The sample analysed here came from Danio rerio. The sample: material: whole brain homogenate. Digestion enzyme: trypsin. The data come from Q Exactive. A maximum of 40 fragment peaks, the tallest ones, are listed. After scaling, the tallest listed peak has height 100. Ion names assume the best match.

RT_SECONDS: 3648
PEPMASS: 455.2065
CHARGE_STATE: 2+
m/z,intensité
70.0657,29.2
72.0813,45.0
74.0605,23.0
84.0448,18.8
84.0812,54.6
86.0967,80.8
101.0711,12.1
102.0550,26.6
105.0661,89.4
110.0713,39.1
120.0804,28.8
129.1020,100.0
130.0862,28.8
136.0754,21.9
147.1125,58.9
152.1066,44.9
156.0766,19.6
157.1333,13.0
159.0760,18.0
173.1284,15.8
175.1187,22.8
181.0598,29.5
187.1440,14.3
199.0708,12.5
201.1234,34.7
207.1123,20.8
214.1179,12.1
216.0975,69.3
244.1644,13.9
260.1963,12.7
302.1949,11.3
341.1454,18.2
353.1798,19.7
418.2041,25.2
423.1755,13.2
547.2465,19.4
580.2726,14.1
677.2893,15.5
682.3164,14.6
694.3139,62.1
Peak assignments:
- 418.20: y(3) +ERN
- 547.25: y(4) +E
- 694.31: y(5) +F
- 216.10: b(2) +SQ
- 677.29: y(5)-NH3
- 199.07: b(2)-NH3
- 84.04: immonium E-H2O
- 101.07: immonium Q
- 102.06: immonium E
- 120.08: immonium F
Putative peptide: SQFEERN
How sure: high
Formula: C37H56N12O15 | Precursor error: -0.4 ppm | Matched intensity: 24% | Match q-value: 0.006 | Organism: Danio rerio | Precursor neutral mass: 908.398 Da | Residues whose order the peaks leave open: S1-Q2, E5-N7